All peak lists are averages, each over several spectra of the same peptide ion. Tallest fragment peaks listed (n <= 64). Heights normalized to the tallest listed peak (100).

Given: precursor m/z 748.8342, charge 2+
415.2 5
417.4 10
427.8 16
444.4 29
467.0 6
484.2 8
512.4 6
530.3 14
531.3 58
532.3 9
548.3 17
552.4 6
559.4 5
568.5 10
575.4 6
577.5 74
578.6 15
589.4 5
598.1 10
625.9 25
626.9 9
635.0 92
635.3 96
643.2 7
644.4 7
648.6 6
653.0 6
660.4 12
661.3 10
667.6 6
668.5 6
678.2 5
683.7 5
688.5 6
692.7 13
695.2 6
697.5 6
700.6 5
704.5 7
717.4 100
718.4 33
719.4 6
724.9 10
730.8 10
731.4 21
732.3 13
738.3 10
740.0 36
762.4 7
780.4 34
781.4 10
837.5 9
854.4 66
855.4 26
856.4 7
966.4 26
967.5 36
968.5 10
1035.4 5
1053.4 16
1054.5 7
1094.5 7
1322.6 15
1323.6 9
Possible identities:
1. IDDGELHGESPGDR, probability 99%
Theoretical neutral mass: 1495.6539 Da
Protein match: Uncharacterized protein YebV (yebV, P64503)
Position in protein: 12-25
Stretches of unproven order: I1-D2, G4-E5, P11-D13
Identified fragments:
y4: 444.4
y5: 531.3
y6: 660.4
y7: 717.4
y8: 854.4
y8(2+): 427.8
y9: 967.5
y11(2+): 577.5
y12(2+): 635.0
b5: 530.3
b7: 780.4
b8: 837.5
b9: 966.4
b10: 1053.4
b13: 1322.6
y11-H2O(2+): 568.5
y12-H2O(2+): 625.9
b7-H2O: 762.4
b10-H2O: 1035.4
p-H2O(2+): 740.0
y5 isotope: 532.3
y7 isotope: 718.4
b7 isotope: 781.4
y8 isotope: 855.4
y9 isotope: 968.5
b10 isotope: 1054.5
b13 isotope: 1323.6

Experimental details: Biological source: Escherichia coli. Precursors were fragmented using CID. Low-resolution MS/MS; allow 0.5 m/z on fragment masses.